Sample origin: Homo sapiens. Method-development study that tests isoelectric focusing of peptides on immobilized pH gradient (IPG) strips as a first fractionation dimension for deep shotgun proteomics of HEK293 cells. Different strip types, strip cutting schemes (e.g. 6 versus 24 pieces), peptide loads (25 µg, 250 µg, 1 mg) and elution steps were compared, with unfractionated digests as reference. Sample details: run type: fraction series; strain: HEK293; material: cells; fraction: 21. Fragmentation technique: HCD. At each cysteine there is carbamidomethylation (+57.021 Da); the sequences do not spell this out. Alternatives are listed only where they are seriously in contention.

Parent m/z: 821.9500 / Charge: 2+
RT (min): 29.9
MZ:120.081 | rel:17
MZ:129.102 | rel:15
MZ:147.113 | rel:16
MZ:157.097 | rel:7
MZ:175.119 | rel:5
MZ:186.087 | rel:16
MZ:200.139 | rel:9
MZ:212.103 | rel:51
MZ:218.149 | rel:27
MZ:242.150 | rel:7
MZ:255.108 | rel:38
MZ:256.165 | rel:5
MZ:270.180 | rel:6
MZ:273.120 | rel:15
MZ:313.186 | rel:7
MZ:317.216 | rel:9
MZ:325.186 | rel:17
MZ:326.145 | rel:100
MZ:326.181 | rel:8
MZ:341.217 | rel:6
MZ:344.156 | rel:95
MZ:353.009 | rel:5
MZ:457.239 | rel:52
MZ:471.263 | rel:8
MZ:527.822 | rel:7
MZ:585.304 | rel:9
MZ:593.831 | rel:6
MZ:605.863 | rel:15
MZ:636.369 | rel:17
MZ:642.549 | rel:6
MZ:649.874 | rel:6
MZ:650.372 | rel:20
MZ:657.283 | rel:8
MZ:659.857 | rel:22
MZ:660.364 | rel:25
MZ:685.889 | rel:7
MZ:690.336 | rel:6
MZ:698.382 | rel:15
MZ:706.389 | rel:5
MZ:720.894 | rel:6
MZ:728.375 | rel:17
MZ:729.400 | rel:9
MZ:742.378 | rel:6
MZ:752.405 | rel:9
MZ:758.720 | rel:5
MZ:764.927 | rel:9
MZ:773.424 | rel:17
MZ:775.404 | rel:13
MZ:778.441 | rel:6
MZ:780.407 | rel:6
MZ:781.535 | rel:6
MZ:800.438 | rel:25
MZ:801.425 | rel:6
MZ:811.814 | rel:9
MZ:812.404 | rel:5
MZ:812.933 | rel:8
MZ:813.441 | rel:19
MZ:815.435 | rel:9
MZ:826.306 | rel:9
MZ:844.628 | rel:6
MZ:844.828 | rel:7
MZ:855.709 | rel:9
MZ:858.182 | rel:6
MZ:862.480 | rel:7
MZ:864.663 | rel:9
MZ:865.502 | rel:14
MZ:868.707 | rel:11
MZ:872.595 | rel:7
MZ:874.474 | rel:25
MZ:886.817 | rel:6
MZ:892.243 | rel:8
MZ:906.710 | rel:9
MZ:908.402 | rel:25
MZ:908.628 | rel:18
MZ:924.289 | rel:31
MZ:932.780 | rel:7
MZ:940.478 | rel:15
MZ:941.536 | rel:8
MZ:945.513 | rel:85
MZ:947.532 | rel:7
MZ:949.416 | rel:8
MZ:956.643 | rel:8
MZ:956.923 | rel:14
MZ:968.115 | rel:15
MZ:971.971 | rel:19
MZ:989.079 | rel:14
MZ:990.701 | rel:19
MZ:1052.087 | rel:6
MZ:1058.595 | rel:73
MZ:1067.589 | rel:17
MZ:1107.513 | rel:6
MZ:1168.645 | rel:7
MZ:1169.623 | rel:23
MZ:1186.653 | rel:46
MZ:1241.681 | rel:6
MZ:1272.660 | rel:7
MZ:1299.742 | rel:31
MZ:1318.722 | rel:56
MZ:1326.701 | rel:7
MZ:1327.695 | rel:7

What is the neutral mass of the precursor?
Take the m/z, subtract 1.00728, multiply what remains by 2, and you get 1641.885 Da.

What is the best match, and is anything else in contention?
  (+43.01)-AASALQIATHTAFVAK, 0.99

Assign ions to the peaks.
| m/z | ion |
|---|---|
| 120.08 | imm. F |
| 129.10 | y1-H2O |
| 147.11 | y1 |
| 186.09 | b2 |
| 200.14 | y2-H2O |
| 218.15 | y2 |
| 242.15 | int(LQ) |
| 255.11 | b3-H2O |
| 273.12 | b3 |
| 313.19 | int(ALQ) |
| 317.22 | y3 |
| 326.15 | b4-H2O |
| 344.16 | b4 |
| 457.24 | b5 |
| 585.30 | b6 |
| 593.83 | y11++ |
| 636.37 | y6 |
| 650.37 | y12++ |
| 685.89 | y13++ |
| 698.38 | b7 |
| 720.89 | y14-NH3++ |
| 729.40 | y14++ |
| 764.93 | y15++ |
| 773.42 | y7 |
| 812.93 | p-H2O++ |
| 813.44 | p-NH3++ |
| 874.47 | y8 |
| 945.51 | y9 |
| 1058.60 | y10 |
| 1168.65 | y11-H2O |
| 1169.62 | y11-NH3 |
| 1186.65 | y11 |
| 1299.74 | y12 |

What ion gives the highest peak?
m/z 326.145, ion b4-H2O, the first 4 residues (AASA), charge 1+ after loss of water.